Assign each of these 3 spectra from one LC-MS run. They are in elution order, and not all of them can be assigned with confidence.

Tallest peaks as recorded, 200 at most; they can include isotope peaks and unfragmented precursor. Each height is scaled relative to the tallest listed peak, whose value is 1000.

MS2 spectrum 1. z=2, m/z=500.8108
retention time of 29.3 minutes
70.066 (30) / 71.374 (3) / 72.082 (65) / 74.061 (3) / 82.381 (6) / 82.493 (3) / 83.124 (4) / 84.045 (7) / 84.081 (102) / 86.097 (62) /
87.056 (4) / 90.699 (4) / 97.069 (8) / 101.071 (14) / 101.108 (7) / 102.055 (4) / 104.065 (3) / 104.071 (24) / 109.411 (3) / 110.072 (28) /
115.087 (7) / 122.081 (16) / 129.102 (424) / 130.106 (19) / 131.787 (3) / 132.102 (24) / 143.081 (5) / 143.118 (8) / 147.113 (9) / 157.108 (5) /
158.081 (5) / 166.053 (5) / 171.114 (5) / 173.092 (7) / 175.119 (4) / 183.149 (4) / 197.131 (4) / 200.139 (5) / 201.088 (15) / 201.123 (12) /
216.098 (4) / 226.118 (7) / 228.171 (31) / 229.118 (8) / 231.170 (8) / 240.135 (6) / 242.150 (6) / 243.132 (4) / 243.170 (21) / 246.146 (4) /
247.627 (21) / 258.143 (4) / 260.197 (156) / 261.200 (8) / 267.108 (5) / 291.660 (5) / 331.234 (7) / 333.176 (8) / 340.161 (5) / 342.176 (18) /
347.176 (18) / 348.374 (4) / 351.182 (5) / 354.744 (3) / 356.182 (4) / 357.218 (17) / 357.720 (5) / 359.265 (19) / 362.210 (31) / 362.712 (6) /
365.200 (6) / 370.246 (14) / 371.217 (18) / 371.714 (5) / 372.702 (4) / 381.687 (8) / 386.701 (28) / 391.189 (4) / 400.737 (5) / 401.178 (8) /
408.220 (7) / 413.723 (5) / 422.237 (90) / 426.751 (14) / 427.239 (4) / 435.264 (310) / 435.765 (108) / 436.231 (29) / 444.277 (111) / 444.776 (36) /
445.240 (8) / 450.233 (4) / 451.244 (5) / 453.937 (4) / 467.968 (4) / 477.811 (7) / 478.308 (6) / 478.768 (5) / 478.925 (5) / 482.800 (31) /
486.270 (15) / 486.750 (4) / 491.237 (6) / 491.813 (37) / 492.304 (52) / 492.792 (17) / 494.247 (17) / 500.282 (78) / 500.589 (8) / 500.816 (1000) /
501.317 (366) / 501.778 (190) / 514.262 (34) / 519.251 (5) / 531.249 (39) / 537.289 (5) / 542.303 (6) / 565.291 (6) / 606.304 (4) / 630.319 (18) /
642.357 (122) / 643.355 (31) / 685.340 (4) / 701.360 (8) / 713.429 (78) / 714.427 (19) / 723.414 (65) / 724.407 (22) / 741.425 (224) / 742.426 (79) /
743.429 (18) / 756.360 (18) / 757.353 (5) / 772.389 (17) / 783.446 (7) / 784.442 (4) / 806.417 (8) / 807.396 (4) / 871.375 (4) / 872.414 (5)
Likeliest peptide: DLREKVIK - 20%; or SLRDLGVKI - 15%; or other - 65%
Measured neutral mass: 999.607 Da
Peak annotations for the leading candidate: 147.113 [y1], 260.197 [y2], 359.265 [y3], 229.118 [b2], 514.262 [b4], 642.357 [b5], 741.425 [b6], 371.217 [b6 2+], 129.102 [y1-H2O], 243.170 [y2-NH3], 723.414 [b6-H2O], 362.210 [b6-H2O 2+], 201.123 [a2], 486.270 [a4], 713.429 [a6], 72.082 [imm(V)], 84.045 [imm(E-H2O)], 84.081 [imm(K-NH3)], 86.097 [imm(L/I)], 101.108 [imm(K)], 102.055 [imm(E)], 130.106 [y1-H2O 13C], 261.200 [y2 13C], 362.712 [b6-H2O 2+ 13C], 643.355 [b5 13C], 714.427 [a6 13C], 742.426 [b6 13C], 743.429 [b6 13C2]

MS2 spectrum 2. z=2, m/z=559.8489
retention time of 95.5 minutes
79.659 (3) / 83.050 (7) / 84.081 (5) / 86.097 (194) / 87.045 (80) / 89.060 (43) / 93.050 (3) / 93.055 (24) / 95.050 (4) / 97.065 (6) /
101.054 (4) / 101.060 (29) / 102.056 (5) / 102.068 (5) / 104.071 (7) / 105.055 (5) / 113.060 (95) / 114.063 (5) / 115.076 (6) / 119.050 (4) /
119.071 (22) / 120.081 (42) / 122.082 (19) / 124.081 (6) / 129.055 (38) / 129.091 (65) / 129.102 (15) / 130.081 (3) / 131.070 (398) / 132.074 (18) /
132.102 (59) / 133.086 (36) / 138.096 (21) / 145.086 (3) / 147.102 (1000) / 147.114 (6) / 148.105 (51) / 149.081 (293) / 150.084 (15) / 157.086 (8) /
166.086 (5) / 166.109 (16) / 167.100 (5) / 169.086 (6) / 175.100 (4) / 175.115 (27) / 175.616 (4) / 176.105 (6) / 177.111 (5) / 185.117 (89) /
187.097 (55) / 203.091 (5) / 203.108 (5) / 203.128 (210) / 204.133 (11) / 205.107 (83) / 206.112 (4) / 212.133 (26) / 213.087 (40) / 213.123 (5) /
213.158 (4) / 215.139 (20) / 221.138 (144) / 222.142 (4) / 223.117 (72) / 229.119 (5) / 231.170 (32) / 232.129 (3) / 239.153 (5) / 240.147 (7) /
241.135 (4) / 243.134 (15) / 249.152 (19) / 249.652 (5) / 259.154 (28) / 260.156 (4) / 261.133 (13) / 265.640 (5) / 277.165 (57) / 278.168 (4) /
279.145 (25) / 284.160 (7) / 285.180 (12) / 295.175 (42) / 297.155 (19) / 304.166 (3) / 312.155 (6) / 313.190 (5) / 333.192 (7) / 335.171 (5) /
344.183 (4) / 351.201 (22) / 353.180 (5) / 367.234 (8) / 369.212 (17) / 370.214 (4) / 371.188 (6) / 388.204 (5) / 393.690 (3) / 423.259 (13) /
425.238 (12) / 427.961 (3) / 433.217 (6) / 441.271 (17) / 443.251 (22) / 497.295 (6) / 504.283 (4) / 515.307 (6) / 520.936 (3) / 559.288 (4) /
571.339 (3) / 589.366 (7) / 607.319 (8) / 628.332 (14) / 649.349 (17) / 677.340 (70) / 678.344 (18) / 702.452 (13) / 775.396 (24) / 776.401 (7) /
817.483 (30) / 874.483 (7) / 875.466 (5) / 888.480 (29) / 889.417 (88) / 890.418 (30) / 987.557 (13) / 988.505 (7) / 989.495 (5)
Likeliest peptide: no confident match
Measured neutral mass: 1117.683 Da

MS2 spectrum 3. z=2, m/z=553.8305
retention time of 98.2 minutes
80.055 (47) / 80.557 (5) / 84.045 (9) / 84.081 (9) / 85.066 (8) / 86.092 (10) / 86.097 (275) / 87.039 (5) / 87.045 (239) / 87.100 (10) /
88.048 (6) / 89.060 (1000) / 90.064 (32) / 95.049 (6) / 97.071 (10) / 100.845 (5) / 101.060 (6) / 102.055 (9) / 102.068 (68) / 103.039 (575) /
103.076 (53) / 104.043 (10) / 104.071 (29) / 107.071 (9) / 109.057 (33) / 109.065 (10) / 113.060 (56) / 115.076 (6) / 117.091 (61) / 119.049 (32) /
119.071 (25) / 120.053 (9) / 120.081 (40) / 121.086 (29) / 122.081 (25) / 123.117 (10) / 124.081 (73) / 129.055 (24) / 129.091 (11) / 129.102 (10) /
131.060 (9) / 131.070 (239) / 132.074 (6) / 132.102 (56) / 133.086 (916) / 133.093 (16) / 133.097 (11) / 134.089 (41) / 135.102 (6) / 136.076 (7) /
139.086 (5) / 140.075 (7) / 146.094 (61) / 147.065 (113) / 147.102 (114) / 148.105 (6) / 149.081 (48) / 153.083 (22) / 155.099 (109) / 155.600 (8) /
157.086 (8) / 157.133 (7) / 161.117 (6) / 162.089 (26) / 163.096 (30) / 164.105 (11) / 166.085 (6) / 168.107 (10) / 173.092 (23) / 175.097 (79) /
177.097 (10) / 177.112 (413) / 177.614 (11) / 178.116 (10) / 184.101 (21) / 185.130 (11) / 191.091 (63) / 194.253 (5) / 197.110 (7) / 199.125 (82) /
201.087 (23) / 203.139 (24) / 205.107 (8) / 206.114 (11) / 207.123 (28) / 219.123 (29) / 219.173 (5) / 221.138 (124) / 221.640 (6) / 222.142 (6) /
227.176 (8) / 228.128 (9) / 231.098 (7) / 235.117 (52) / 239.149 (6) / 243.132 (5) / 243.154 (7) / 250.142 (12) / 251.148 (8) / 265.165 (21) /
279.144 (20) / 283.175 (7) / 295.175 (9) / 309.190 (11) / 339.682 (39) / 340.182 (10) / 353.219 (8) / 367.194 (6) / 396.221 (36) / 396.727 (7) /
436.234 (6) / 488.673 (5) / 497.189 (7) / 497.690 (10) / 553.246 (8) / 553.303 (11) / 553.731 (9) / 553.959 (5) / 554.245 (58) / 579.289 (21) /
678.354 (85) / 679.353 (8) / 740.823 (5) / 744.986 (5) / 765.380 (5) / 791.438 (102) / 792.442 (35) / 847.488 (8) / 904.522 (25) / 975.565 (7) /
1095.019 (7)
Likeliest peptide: unidentified
Measured neutral mass: 1105.646 Da

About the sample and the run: Taxon: Homo sapiens. Recorded for this sample: strain: HMy2.C1R transfected with HLA-B*40:02; material: B lymphoblastoid cells; extract: HLA class I-bound peptides (W6/32 immunoaffinity, acid elution). No protease was used to prepare these peptides. Note that the data were acquired on Q Exactive with HCD fragmentation.